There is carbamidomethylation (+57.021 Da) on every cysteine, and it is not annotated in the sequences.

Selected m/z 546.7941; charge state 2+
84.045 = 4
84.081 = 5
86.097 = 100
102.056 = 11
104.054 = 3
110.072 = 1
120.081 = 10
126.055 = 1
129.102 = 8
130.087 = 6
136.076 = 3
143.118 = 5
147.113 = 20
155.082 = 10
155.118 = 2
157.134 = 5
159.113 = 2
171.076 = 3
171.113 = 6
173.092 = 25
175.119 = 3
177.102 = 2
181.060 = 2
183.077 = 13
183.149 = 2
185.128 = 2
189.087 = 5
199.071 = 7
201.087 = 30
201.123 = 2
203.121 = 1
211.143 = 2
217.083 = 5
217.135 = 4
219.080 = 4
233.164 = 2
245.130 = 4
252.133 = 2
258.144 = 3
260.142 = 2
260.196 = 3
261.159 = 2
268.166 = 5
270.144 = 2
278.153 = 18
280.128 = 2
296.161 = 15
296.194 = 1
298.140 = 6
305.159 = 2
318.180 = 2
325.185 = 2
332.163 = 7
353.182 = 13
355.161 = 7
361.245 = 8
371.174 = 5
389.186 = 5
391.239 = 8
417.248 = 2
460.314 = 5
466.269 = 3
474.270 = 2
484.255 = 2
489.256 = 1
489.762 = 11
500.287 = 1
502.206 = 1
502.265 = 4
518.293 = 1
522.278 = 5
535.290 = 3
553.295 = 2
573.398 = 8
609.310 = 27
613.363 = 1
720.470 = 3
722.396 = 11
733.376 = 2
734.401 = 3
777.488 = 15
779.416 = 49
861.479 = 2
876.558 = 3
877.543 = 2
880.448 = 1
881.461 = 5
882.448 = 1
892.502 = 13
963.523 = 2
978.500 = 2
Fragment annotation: y1 at 147.113, y2 at 278.153, y3 at 391.239, y4 at 522.278, y5 at 609.310, y5(2+) at 305.159, y6 at 722.396, y7 at 779.416, y8 at 892.502, b2 at 201.087, y1-18 at 129.102, y1-17 at 130.087, y2-18 at 260.142, b2-18 at 183.077, b3-18 at 296.161, b4-18 at 353.182, b5-18 at 466.269, b6-18 at 553.295, a1 at 102.056, a2 at 173.092, int. LG-28 at 143.118, int. AL-28 at 157.134, int. LG at 171.113, int. AL at 185.128, int. LS at 201.123, int. MI-28 at 217.135, int. SM at 219.080, int. MI at 245.130, int. GLS at 258.144, int. LSM at 332.163, int. GLSM at 389.186, imm E-18 at 84.045, imm K-17 at 84.081, imm L/I at 86.097, imm M at 104.054
ID: EALGLSMIMK [almost certain, 99%]
Modified residues: none
Theoretical neutral mass: 1091.5719 Da
Error: +1.6 ppm
Matched intensity: 69%
Backbone bonds with an ion: 8 of 9
Protein: Regulatory protein RecX (GPY51_20635, A0A6L9JU29)
Location: 195-204
Organism: Photorhabdus laumondii
Residues the ladder does not order: E1-A2
Looks chimeric with: ESVGFLVTIK, charge 2, m/z 546.82; its peaks: b2 at 217.083, y2 at 260.196, y3 at 361.245, y4 at 460.314, y5 at 573.398, y6 at 720.470, y7 at 777.488, y8 at 876.558

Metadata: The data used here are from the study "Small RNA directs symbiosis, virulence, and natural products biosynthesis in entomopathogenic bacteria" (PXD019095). Sample origin: Photorhabdus laumondii. Digestion: trypsin. Mass spectrometer used: Q Exactive.